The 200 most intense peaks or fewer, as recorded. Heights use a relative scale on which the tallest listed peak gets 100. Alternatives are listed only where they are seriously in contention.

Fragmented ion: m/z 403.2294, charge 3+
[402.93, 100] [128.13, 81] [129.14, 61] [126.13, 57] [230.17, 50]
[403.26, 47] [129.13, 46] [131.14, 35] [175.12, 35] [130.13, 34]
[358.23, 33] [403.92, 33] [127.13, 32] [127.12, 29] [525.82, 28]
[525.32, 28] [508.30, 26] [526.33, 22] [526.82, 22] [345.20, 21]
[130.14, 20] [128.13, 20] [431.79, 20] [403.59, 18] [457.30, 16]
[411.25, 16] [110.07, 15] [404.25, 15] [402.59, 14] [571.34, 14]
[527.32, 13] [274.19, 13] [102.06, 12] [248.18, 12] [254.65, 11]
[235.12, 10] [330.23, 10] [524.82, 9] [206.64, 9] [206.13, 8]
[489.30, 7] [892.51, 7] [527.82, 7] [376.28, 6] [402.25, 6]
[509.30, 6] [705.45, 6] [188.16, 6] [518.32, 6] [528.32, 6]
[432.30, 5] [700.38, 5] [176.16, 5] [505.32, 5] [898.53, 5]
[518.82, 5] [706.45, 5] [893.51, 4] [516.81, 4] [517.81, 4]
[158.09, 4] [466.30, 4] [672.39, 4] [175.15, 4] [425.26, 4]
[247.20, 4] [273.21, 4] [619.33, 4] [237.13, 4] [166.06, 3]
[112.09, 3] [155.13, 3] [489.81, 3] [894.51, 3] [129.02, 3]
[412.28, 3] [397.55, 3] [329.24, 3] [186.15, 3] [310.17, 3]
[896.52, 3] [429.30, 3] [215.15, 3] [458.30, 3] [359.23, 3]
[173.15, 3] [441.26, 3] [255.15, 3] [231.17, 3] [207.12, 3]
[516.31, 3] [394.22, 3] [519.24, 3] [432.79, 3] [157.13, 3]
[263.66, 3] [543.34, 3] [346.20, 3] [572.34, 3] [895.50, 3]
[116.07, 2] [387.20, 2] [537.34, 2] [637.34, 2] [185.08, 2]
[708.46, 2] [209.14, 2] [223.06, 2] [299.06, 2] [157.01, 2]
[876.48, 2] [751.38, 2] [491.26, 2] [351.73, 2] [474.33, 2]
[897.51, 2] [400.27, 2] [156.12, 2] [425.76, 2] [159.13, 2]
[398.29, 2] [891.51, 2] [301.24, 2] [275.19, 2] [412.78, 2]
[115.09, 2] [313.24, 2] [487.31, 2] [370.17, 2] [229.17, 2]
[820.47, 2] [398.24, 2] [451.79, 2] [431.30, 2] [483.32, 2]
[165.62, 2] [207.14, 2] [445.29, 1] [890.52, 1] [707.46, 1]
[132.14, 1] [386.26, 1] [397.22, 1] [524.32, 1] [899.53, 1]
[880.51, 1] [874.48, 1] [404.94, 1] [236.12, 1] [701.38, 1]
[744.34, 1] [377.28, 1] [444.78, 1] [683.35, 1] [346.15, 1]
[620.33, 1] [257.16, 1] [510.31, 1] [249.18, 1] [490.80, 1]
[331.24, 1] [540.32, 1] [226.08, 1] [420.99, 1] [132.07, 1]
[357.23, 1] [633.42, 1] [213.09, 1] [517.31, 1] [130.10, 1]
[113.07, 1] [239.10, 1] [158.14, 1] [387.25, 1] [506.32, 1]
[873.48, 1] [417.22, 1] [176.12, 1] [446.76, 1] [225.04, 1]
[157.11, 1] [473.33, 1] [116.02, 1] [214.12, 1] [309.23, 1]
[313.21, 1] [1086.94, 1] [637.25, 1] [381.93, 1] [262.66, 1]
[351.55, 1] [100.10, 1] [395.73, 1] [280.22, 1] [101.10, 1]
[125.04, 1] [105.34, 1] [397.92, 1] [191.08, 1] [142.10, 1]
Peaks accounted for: 175.12 -> y1, 274.19 -> y2, 411.25 -> y3, 206.13 -> y3²⁺, 508.30 -> y4, 254.65 -> y4²⁺, 637.34 -> y5, 751.38 -> y6, 358.23 -> b1, 457.30 -> b2, 571.34 -> b3, 700.38 -> b4, 157.11 -> y1-H2O, 158.09 -> y1-NH3, 257.16 -> y2-NH3, 394.22 -> y3-NH3, 619.33 -> y5-H2O, 310.17 -> y5-H2O²⁺, 683.35 -> b4-NH3, 330.23 -> a1, 429.30 -> a2, 543.34 -> a3, 672.39 -> a4, 397.22 -> prec-H2O³⁺, 397.55 -> prec-NH3³⁺, 102.06 -> Imm-E, 110.07 -> Imm-H, 112.09 -> Imm-R-NH3, 230.17 -> tag ion, 126.13 -> reporter, 127.12 -> reporter, 127.13 -> reporter, 128.13 -> reporter, 128.13 -> reporter, 129.13 -> reporter, 129.14 -> reporter, 130.13 -> reporter, 130.14 -> reporter, 131.14 -> reporter, 132.14 -> reporter iso1, 176.12 -> y1 iso1, 231.17 -> tag ion iso1, 255.15 -> y4²⁺ iso1, 275.19 -> y2 iso1, 331.24 -> a1 iso1, 359.23 -> b1 iso1, 458.30 -> b2 iso1, 509.30 -> y4 iso1, 510.31 -> y4 iso2, 620.33 -> y5-H2O iso1, 701.38 -> b4 iso1
Interpretation: [TMT6plex]-QVNEPHVR - 99%
Mods: a TMT 6/10/11-plex tag on the N-terminus; Molecular formula: C49[13C]4H87N16[15N]O15; Precursor mass error: -0.7 ppm; Intensity explained: 51%; Cleavages seen: 7 of 7; Protein match: Collagen alpha-1(VI) chain (COL6A1, A0A8C0Z1U8); Residues: 975-982; Protein's organism: Canis lupus; Measured neutral mass: 1206.666 Da; Order not fixed by the main ion series: none

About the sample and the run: Derived from Canis lupus familiaris. Sample conditions: material: cerebrospinal fluid. Digestion was done with trypsin. The peptides were measured on Q Exactive Plus.